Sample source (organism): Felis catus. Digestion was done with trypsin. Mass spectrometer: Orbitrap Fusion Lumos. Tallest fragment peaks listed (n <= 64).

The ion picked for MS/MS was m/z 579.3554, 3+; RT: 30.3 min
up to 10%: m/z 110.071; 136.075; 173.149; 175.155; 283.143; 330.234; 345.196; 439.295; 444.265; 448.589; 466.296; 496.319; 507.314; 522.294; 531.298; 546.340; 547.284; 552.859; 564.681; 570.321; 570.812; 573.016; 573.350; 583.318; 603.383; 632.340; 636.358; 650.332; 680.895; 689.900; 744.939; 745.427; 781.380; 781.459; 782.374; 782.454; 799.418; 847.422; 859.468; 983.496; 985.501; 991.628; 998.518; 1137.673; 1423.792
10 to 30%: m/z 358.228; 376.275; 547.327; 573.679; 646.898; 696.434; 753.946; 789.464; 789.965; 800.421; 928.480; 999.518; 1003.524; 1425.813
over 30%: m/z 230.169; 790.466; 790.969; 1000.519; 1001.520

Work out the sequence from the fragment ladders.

Precursor (3+) at m/z 579.3554: neutral mass 1735.044 Da.

b fragments, read from the N-terminus, starting with one proton (1.007):
b1 345.196: +344.189 = D with the terminal +229.16
b2 444.265: +99.069 = V
b3 531.298: +87.033 = S
b4 632.340: +101.042 = T
b5 745.427: +113.087 = L/I
b6 859.468: +114.041 = N
b8 1003.524: +144.056 = a gap (could be G + S, in either order)
Whole peptide (MH+, less water) minus the last b ion: 714.52 = a mass that would fit K(+229.16) + K(+229.16)

From these steps alone: [TMT6plex]-DVSTLN[gap 144.056][gap 714.52]. Read L as L or I.

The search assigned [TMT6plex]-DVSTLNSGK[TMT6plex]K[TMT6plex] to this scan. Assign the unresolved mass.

Gap 144.056 -> SG (144.053)
Gap 714.52 -> K[TMT6plex]K[TMT6plex] (714.516)
The whole peptide comes to 1735.045 Da, against 1735.044 measured.

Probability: 0.99
Peak identities: y1 = 376.275, y4²⁺ = 439.295, y5 = 991.628, y5²⁺ = 496.319, y6²⁺ = 552.859, y7²⁺ = 603.383, y8²⁺ = 646.898, y9²⁺ = 696.434, b1 = 345.196, b2 = 444.265, b3 = 531.298, b4 = 632.340, b5 = 745.427, b6 = 859.468, b8 = 1003.524, b9²⁺ = 680.895, p-H2O³⁺ = 573.350, p-NH3³⁺ = 573.679, whole tag = 230.169